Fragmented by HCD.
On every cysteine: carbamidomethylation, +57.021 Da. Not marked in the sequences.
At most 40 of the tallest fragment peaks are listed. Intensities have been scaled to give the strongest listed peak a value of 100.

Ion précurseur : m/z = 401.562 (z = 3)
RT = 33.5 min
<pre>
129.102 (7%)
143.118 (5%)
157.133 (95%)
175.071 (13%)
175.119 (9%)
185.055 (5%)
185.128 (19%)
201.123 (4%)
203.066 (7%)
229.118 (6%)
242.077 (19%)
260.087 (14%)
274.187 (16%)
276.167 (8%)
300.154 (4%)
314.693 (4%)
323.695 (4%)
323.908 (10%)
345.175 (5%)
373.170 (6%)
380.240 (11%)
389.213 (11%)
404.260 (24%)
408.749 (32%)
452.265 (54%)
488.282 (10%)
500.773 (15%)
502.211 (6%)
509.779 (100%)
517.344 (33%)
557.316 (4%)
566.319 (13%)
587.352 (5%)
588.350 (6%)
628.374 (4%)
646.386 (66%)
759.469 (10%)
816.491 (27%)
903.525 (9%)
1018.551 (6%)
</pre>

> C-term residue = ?
R = arginine.

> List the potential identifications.
ALDSGLEIKTR [99%]

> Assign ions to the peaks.
509.779: y9 2+
157.133: a2
646.386: y5
452.265: y8 2+
517.344: y4
408.749: y7 2+
816.491: y7
404.260: y3
242.077: DSG-H2O internal
185.128: b2
500.773: y9-H2O 2+
260.087: DSG internal
566.319: y10 2+
175.071: DS-CO internal
380.240: y6 2+
759.469: y6
175.119: y1
903.525: y8
276.167: y2
203.066: DS internal
1018.551: y9
229.118: LD internal
373.170: LDSG internal
185.055: DS-H2O internal
314.693: y5-H2O 2+
557.316: y10-H2O 2+
323.695: y5 2+
628.374: y5-H2O
201.123: LD-CO internal
300.154: b3

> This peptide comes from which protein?
Alpha-catulin (CTNNAL1, Q9UBT7), residues 25 to 35.

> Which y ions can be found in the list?
y1, y2, y3, y4, y5, y6, y7, y8, y9 and y10.

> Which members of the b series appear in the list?
b2 and b3.

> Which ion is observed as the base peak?
The signal at m/z 509.779 is annotated y9 2+: the last 9 residues (DSGLEIKTR), charge 2+.